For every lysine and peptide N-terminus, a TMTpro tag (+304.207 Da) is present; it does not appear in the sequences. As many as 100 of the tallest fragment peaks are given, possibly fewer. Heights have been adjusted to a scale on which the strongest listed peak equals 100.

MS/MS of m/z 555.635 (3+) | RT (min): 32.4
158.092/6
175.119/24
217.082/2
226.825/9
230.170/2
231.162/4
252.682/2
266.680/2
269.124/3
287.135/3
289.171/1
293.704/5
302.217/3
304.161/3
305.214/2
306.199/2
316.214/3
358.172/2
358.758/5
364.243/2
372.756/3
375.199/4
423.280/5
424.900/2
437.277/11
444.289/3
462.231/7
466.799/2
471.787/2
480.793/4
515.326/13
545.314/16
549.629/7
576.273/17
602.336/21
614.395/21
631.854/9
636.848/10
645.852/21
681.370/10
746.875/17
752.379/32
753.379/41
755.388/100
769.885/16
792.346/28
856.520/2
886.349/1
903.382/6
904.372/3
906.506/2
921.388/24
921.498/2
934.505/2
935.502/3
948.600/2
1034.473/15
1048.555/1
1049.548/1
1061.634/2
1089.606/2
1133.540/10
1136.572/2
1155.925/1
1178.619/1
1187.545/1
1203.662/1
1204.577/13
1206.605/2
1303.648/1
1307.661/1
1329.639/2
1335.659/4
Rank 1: RAVIESENSAER
Match confidence: high
Formula: C62[13C]7H118N20[15N]2O25 | Calculated mass: 1663.8814 Da | Backbone bonds with an ion: 11 of 11 | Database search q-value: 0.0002 | Neutral mass: 1663.883 Da | Residues the ladder does not order: none
Ions assigned:
- y1-NH3, 158.09
- y1, 175.12
- int. ES, 217.08
- b1^2, 231.16
- b2^2, 266.68
- y2-NH3, 287.14
- y2, 304.16
- intact tag, 305.21
- b3^2, 316.21
- y3-NH3, 358.17
- b4-NH3^2, 364.24
- b4^2, 372.76
- y3, 375.20
- b5^2, 437.28
- y4, 462.23
- b6-H2O^2, 471.79
- b6^2, 480.79
- b2-NH3, 515.33
- b7^2, 545.31
- precursor-H2O^3, 549.63
- y5, 576.27
- b8^2, 602.34
- b3-NH3, 614.40
- b9-H2O^2, 636.85
- b9^2, 645.85
- b10^2, 681.37
- y7, 792.35
- b5-NH3, 856.52
- y8-H2O, 903.38
- y8, 921.39
- y9, 1034.47
- y10, 1133.54
- y11-NH3, 1187.55
- b8, 1203.66
- y11, 1204.58

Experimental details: The protein sample was treated with trypsin for digestion. Note that the instrument was Orbitrap Fusion Lumos.